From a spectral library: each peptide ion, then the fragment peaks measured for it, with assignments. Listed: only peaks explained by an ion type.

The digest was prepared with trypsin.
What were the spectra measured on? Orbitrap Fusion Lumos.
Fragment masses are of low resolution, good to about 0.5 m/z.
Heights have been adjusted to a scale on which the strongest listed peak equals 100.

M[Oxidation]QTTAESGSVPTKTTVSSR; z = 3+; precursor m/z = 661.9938
276.1 16 b2
377.2 6 b3
489.0 42 y9²⁺
549.2 13 b5 or y5
610.5 20 y12²⁺
650.4 35 y6
654.0 33 y13²⁺
656.3 22 precursor-H2O³⁺
718.6 24 y14²⁺ or b14²⁺
754.1 39 y15²⁺
778.5 6 y7
795.6 7 y16-H2O²⁺
804.6 52 y16²⁺
855.2 100 y17²⁺
879.6 9 y8
891.3 9 b9-H2O
919.3 12 y18²⁺
958.6 6 y9-H2O
976.6 90 y9
1075.7 8 y10
1219.8 6 y12
1306.8 6 y13
Chance of being right: 99%

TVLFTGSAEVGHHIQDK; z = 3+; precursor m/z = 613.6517
173.2 41 a2
201.2 26 b2
314.3 9 b3
372.2 4 y3-H2O
390.2 7 y3
503.4 10 y4 or b10²⁺
567.5 8 y10²⁺
611.1 9 y11²⁺
630.5 6 y12-H2O²⁺
639.6 42 y12²⁺
640.4 12 y5
681.0 18 y13-H2O²⁺
690.1 92 y13²⁺
754.6 19 y14-H2O²⁺
763.6 76 y14²⁺
777.5 10 y6 or b8
811.2 24 y15-H2O²⁺
820.2 100 y15²⁺
834.5 30 y7
933.6 19 y8
1062.6 15 y9 or b11
1133.6 14 y10
1220.7 8 y11
1277.7 18 y12
1378.8 19 y13
Chance of being right: 99%

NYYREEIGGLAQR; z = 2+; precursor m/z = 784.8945
175.1 12 y1
250.2 12 a2
278.2 6 b2
286.2 6 y2-NH3
597.3 12 b4
601.4 18 y6
646.4 9 y11²⁺
709.5 8 b5-NH3
714.5 26 y7
776.3 100 precursor-H2O²⁺
827.4 8 a6
843.5 21 y8
855.3 24 b6
954.6 5 y9-H2O
968.5 9 b7
972.5 35 y9
1025.6 11 b8
1082.6 19 b9
1111.6 21 y10-NH3
1167.7 12 a10
1178.5 5 b10-NH3
1195.7 25 b10
1238.7 13 a11
1249.7 11 b11-NH3
1266.7 30 b11
1274.8 26 y11-NH3
1366.7 15 a12
1394.8 33 b12
Chance of being right: 99%